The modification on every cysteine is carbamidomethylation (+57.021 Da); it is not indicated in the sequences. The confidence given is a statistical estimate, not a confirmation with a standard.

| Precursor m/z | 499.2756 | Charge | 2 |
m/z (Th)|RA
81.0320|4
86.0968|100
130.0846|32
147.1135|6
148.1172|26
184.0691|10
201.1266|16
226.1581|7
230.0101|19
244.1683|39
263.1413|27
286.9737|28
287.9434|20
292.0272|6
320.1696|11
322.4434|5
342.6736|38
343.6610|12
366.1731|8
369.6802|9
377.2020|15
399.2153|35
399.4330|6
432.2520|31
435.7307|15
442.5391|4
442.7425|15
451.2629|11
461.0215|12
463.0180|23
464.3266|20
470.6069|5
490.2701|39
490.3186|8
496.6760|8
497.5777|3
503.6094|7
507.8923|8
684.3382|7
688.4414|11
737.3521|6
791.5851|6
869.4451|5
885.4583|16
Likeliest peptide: ISIHDREK
Assignment confidence: probable
Mods: none
Elemental formula: C42H72N14O14
Mass error: +1.4 ppm
Intensity explained: 44%
Backbone bonds with an ion: 5 of 7
Observed mass: 996.537 Da
Explained peaks:
  86.0968 imm. L/I
  490.2701 prec-H2O²⁺
  342.6736 y5²⁺
  399.2153 y6²⁺
  130.0846 y1-NH3
  432.2520 y3
  201.1266 b2
  451.2629 b4
  366.1731 int IHD
  684.3382 y5
  147.1135 y1

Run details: Taxonomy: Equus caballus. Conditions of this sample: material: spermatozoa; method: reversed-phase UHPLC, positive ESI, Q-TOF, auto MS/MS, label-free. Digestion of the proteins employed trypsin. How were the ions fragmented? By CID.